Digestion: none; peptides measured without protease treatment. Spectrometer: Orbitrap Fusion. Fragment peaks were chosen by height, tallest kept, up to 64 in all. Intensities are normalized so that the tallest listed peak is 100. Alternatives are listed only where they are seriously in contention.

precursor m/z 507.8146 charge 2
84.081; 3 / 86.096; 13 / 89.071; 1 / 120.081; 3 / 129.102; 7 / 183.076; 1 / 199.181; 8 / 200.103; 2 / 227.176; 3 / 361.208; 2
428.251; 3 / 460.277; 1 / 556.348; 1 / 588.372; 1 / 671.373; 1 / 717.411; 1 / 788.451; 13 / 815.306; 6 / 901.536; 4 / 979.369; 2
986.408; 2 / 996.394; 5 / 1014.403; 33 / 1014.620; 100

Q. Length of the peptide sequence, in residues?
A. Residues: 9.

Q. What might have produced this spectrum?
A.
1. IIAEKVKDV - 99%

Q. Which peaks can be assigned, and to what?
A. 84.081 = imm. K-NH3 | 86.096 = imm. L/I | 199.181 = a2 | 227.176 = b2 | 361.208 = y3 | 428.251 = internal AEKV | 460.277 = y4 | 588.372 = y5 | 717.411 = y6 | 788.451 = y7 | 901.536 = y8 | 1014.620 = parent

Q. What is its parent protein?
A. Protein Jade-3 (JADE3, Q92613), residues 96 to 104.